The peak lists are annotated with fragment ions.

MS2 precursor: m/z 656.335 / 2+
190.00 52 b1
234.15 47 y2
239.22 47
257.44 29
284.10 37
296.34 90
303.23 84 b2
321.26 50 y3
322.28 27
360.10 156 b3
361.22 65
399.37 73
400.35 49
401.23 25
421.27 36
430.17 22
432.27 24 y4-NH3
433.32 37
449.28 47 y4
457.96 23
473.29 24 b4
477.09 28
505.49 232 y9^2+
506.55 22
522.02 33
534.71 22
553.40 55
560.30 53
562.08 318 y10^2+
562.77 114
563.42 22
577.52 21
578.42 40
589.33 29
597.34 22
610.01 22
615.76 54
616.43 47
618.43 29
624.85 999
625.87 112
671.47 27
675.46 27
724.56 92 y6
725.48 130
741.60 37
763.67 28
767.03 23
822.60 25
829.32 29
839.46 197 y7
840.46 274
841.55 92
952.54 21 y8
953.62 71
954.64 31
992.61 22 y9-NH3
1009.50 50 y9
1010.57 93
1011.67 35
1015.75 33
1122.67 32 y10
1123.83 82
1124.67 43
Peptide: (+42.01)-M(+15.99)LGIDFQKSSK (confident, 99%)
PTMs: acetylation on the N-terminus and oxidation on M1; Chemical formula: C57H94N14O19S; Calculated monoisotopic mass: 1310.6540 Da; Explained intensity: 30%; From protein: Cytochrome c oxidase subunit (COX6B2, A0A8D0ZCX2); Neutral mass: 1310.655 Da; Stretches of unproven order: F6-Q7, S10-K11

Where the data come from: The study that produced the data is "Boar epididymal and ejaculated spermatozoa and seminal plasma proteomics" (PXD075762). Sample species: Sus scrofa domesticus. The sample: strain: Pietrain; material: epididymal spermatozoa; health: mature fertile; fraction: gel band 19; extract: SDS extraction, SDS-PAGE in-gel tryptic digest. Proteins were subjected to digestion with trypsin. Note that the data were acquired on LTQ Orbitrap Velos with CID fragmentation. Fragment masses are of low resolution, good to about 0.5 m/z.